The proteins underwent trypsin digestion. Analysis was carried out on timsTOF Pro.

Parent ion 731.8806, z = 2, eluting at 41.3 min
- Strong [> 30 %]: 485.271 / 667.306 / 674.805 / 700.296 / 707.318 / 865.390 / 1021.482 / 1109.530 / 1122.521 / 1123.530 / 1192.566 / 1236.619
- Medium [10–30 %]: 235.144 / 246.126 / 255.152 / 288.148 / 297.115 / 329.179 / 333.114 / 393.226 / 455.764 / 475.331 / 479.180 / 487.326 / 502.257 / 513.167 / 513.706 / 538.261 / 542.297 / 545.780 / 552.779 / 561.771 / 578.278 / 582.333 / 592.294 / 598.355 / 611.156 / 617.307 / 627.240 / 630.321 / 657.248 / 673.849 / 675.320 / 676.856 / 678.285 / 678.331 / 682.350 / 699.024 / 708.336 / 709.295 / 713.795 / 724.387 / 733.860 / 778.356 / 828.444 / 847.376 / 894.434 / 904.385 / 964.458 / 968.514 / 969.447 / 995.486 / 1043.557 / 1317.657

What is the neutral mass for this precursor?
Subtract 1.00728 from the m/z and multiply the result by 2: 1461.747 Da.

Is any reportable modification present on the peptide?
Yes, this peptide has deamidation on N9.

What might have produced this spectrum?
INLTGVSAN[+0.9840]GSVDSK
Estimated confidence: very high, 98%

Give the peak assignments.
int(NLT) 329.179
y12++ 561.771
y6+ 592.294
b6+ 598.355
y14++ 675.320
y7+ 707.318
y8+ 778.356
y9-H2O+ 847.376
y9+ 865.390
y10+ 964.458
y11+ 1021.482
y12+ 1122.521
y12+ isotope 1123.530

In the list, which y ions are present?
y6, y7, y8, y9, y10, y11, y12 and y14.

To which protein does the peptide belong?
UBC core domain-containing protein (OXD698_LOCUS30374, A0A819PM24, Adineta steineri), residues 555 to 569 (not unique: other genes encoding it, 3).